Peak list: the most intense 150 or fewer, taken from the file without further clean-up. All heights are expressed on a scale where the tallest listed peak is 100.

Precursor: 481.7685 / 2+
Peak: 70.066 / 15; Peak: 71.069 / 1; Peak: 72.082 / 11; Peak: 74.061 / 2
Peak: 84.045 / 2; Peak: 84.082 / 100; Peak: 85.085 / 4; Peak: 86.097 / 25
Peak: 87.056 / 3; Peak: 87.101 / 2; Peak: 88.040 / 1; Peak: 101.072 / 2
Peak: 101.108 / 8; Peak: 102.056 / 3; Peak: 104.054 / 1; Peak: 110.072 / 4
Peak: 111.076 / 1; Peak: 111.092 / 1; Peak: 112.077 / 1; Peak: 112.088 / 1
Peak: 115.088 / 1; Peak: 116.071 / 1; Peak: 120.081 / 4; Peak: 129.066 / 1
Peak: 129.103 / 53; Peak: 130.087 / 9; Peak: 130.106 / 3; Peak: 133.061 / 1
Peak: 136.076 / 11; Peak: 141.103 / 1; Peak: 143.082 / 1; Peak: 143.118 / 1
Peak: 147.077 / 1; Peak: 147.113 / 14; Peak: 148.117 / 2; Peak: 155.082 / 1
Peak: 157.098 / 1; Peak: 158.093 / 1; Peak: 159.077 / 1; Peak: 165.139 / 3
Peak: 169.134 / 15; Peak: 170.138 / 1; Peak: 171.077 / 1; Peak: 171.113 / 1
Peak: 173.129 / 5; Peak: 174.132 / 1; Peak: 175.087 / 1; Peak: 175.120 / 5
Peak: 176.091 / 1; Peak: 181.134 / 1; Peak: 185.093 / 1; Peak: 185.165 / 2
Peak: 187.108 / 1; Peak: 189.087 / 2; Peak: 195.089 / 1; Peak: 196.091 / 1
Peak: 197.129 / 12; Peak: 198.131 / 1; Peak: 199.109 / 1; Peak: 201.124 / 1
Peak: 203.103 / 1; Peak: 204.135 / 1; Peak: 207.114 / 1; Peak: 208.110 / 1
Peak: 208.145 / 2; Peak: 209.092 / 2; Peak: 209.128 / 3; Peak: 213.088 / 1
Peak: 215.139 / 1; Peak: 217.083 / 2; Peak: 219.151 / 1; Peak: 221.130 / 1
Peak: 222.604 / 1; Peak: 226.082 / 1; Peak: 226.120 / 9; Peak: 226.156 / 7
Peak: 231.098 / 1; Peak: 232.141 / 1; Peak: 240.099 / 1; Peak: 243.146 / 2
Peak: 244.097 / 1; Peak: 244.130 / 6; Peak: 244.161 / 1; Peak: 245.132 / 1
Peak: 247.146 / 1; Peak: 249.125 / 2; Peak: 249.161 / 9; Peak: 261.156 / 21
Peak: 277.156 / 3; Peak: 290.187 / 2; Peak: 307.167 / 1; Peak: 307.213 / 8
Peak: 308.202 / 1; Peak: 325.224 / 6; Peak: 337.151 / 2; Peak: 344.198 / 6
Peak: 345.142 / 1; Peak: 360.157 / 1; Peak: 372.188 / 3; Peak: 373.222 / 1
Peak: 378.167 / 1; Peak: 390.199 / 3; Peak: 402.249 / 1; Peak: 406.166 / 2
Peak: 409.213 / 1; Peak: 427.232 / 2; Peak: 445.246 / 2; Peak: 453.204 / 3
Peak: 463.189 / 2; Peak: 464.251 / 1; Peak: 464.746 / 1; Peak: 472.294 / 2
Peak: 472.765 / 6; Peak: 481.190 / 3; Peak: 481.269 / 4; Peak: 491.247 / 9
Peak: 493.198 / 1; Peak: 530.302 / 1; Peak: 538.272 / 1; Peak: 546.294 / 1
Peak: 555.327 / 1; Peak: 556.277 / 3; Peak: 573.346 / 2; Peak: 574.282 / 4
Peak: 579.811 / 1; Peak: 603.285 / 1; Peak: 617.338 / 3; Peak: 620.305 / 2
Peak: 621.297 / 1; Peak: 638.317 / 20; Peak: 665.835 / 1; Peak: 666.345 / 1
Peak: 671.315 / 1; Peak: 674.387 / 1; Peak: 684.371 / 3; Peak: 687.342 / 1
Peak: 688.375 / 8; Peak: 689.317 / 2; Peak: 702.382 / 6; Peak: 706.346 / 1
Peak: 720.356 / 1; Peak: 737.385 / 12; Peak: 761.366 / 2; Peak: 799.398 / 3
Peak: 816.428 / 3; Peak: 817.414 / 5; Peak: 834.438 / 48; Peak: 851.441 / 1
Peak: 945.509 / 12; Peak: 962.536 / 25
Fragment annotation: 147.11 is y1 +K; 261.16 is y2 +N; 390.20 is y3 +E; 491.25 is y4 +T; 638.32 is y5 +F; 737.39 is y6 +V; 834.44 is y7 +P; 226.16 is b2 +KP; 325.22 is b3 +V; 472.29 is b4 +F; 573.35 is b5 +T; 702.38 is b6 +E; 816.43 is b7 +N; 129.10 is y1-H2O; 130.09 is y1-NH3; 243.15 is y2-H2O; 244.13 is y2-NH3; 372.19 is y3-H2O; 620.31 is y5-H2O; 720.36 is y6-NH3; 817.41 is y7-NH3; 409.21 is y7-NH3++; 208.15 is b2-H2O; 209.13 is b2-NH3; 307.21 is b3-H2O; 555.33 is b5-H2O; 684.37 is b6-H2O; 799.40 is b7-NH3; 101.11 is a1; 674.39 is a6; 472.77 is prec-H2O++; 962.54 is prec; 344.20 is int(PVF); 345.14 is int(TEN); 360.16 is int(FTE-H2O); 378.17 is int(FTE); 445.25 is int(PVFT); 70.07 is imm. P; 72.08 is imm. V; 74.06 is imm. T; 84.05 is imm. E-H2O; 84.08 is imm. K-NH3; 87.06 is imm. N; 102.06 is imm. E; 120.08 is imm. F; 71.07 is imm. P M+1; 85.09 is imm. K-NH3 M+1; 130.11 is y1-H2O M+1; 148.12 is y1 M+1; 245.13 is y2-NH3 M+1
Rank 1: KPVFTENK
Estimated probability: 99%
Elemental formula: C44H71N11O13 | Precursor mass error: -0.9 ppm | Matched intensity: 67% | Source protein: Biotin carboxylase (SMACR_09567, A0A8S8ZG96) | Organism: Sordaria macrospora | Stretches of unproven order: none

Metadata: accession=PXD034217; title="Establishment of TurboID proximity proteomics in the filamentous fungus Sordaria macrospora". Sample species: Sordaria macrospora. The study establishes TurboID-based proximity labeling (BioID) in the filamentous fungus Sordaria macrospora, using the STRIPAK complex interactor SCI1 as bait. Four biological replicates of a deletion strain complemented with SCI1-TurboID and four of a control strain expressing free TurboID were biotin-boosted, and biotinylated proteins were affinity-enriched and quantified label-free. Experimental condition: material: mycelium; medium: Sordaria Westergaard's medium with 50 nM biotin and 40 mg/L arginine; time: 4 days growth; treatment: biotin boost 10 µM, 30 min; extract: biotin affinity purification (Strep-Tactin). The digest was prepared with trypsin. Mass spectrometer used: Q Exactive HF. Multiply charged fragments may be listed at their singly charged m/z, since the data were charge-deconvoluted.